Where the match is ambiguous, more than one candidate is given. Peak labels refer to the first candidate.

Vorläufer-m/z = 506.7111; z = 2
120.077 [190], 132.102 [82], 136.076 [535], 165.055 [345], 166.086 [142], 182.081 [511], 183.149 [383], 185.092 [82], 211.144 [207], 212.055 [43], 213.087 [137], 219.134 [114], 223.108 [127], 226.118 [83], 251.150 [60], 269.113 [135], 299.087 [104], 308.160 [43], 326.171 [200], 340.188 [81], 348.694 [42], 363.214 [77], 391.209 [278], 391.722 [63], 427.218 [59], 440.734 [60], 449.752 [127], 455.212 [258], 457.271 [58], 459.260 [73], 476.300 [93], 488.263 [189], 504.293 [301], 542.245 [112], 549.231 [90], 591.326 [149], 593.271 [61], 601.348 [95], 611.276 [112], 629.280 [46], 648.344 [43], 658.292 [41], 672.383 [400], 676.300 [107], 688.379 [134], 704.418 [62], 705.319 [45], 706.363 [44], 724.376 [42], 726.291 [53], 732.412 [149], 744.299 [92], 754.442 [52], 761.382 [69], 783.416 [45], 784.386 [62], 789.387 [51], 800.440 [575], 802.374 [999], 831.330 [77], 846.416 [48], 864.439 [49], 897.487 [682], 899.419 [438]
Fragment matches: 182.081 (y1 +Y); 269.113 (y2 +S); 213.087 (b2 +DP); 326.171 (b3 +I); 455.212 (b4 +E); 542.245 (b5 +S); 629.280 (b6 +S); 744.299 (b7 +D); 831.330 (b8 +S); 308.160 (b3-H2O); 726.291 (b7-H2O); 185.092 (a2); 427.218 (a4); 340.188 (internal-PIE); 136.076 (imm. Y)
Proposed peptide: DPIESSDSY
Certainty: secure
Close rivals: none found
Formula: C42H61N9O20 | Calculated monoisotopic mass: 1011.4033 Da | Explained intensity: 24% | Neutral mass: 1011.408 Da
Likely interfering peptide: LPQGRPPVF (2+), giving 166.086 (y1); 211.144 (b2); 459.260 (y4); 672.383 (y6); 800.440 (y7); 897.487 (y8)

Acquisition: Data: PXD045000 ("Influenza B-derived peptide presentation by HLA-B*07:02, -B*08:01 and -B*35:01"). The sample under study is from Homo sapiens. The sample: strain: C1R.B*35:01; material: B-lymphoblastoid cells; genotype: transfected with HLA-B*35:01; treatment: uninfected; extract: HLA class I peptides immunopurified with W6/32 antibody; fraction: pool 8. The peptides were analyzed without enzymatic digestion. Data acquired on Q Exactive.